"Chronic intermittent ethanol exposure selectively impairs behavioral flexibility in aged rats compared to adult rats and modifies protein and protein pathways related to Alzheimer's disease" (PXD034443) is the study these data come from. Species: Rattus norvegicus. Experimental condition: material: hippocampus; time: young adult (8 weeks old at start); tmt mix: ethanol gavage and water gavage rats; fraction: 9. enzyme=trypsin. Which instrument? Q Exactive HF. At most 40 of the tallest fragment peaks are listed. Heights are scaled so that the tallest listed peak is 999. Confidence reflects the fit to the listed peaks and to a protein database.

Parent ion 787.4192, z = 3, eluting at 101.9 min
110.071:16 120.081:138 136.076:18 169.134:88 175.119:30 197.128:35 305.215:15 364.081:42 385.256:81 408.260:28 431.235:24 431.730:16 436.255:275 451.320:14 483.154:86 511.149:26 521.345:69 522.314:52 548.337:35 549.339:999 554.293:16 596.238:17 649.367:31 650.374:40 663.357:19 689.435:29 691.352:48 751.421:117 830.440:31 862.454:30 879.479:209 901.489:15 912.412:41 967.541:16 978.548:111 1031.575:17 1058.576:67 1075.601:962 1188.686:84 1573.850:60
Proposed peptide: (+304.21)-MIPC(+47.98)DFLIPVQTQHPIR
Assignment confidence: 85%
Runners-up: none of these (prob. 15%)
PTMs: a TMTpro tag on the N-terminus and trioxidation on C4
Elemental formula: C99[13C]7H171N25[15N]2O29S2
Precursor mass error: +0.2 ppm
Protein: Glucose-6-phosphate isomerase (Gpi, Q6P6V0)
Organism: Rattus norvegicus
Fragment matches:
m/z 110.07: immonium H
m/z 120.08: immonium F
m/z 169.13: int PV-CO
m/z 175.12: y1
m/z 197.13: int PV
m/z 305.22: tag ion
m/z 364.08: int PC(+47.98)D
m/z 385.26: y3
m/z 408.26: a1
m/z 431.24: y7-H2O++
m/z 431.73: y7-NH3++
m/z 436.26: b1
m/z 511.15: int PC(+47.98)DF
m/z 521.35: a2
m/z 522.31: y4
m/z 549.34: b2
m/z 554.29: int PVQTQ
m/z 650.37: y5
m/z 691.35: int PVQTQH
m/z 751.42: y6
m/z 862.45: y7-NH3
m/z 879.48: y7
m/z 912.41: b5
m/z 978.55: y8
m/z 1058.58: y9-NH3
m/z 1075.60: y9
m/z 1188.69: y10